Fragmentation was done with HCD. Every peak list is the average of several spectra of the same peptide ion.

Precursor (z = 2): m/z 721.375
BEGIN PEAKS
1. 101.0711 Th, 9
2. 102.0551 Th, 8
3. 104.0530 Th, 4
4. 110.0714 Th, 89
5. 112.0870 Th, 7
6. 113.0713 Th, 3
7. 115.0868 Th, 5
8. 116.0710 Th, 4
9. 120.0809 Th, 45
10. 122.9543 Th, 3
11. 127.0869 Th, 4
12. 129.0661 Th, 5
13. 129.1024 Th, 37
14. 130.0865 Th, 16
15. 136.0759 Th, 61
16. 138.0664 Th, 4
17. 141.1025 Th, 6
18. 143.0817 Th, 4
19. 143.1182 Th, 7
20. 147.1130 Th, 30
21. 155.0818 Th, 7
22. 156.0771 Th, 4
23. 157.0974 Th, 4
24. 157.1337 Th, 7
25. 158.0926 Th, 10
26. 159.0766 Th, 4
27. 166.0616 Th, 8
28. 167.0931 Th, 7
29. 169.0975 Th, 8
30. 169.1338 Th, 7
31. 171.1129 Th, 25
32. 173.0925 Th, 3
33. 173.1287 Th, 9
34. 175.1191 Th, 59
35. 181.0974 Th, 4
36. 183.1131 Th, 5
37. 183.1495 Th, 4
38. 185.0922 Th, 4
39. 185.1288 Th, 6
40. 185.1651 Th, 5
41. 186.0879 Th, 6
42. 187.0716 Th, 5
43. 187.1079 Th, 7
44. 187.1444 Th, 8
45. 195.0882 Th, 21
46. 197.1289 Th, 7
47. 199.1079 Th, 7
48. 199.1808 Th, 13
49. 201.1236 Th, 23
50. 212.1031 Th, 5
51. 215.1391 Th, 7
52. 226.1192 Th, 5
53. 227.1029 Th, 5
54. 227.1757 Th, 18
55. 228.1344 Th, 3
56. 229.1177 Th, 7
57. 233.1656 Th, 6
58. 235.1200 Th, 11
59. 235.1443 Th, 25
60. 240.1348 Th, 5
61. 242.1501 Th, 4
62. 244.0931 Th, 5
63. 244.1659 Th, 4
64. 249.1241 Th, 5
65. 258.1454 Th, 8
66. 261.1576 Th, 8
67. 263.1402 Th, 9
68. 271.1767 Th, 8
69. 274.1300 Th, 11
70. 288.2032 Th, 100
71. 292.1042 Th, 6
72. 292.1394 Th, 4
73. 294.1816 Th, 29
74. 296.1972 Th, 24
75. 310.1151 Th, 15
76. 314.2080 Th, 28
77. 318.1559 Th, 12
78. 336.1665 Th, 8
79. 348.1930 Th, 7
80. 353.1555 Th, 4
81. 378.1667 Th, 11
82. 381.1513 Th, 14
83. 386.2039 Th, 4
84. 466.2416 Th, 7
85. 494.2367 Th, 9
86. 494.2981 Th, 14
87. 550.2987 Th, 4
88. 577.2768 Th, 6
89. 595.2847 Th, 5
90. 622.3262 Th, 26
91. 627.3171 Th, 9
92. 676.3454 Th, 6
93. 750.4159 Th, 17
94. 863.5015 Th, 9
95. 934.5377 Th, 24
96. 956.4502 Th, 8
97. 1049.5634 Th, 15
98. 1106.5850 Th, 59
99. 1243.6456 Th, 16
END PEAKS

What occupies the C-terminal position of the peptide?
Arginine, written R.

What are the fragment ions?
175.1191: y1 +R | 288.2032: y2 +L | 550.2987: y4 +FD | 750.4159: y6 +TV | 863.5015: y7 +I | 934.5377: y8 +A | 1049.5634: y9 +D | 1106.5850: y10 +G | 1243.6456: y11 +H | 622.3262: y11++ | 199.1079: b2 +TP | 336.1665: b3 +H | 158.0926: y1-NH3 | 271.1767: y2-NH3 | 386.2039: y3-NH3 | 181.0974: b2-H2O | 318.1559: b3-H2O | 171.1129: a2 | 157.1337: AI-CO internal | 159.0766: DA-CO internal | 167.0931: HG-CO internal | 173.1287: TV-CO internal | 183.1131: TV-H2O internal | 185.1288: AI internal | 187.0716: DA internal | 187.1444: IT-CO internal | 195.0882: HG internal | 197.1289: IT-H2O internal | 201.1236: TV internal | 215.1391: IT internal | 229.1177: DL internal | 235.1200: PH internal | 244.0931: GDA internal | 292.1394: PHG internal | 296.1972: ITV-H2O internal | 310.1151: HGD internal | 314.2080: ITV internal | 348.1930: TVF internal | 381.1513: HGDA internal | 110.0714: imm(H) | 112.0870: imm(R-NH3) | 120.0809: imm(F)

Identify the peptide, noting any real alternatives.
TPHGDAITVFDLR (99%)

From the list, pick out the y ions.
y1, y2, y4, y6, y7, y8, y9, y10 and y11.

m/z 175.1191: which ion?
The peak at m/z 175.1191 is the ion y1, which here means the last residue (R), charge 1+.

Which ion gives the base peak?
Assignment for m/z 288.2032: y2, i.e. the last 2 residues (LR), charge 1+.

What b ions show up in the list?
b2 and b3.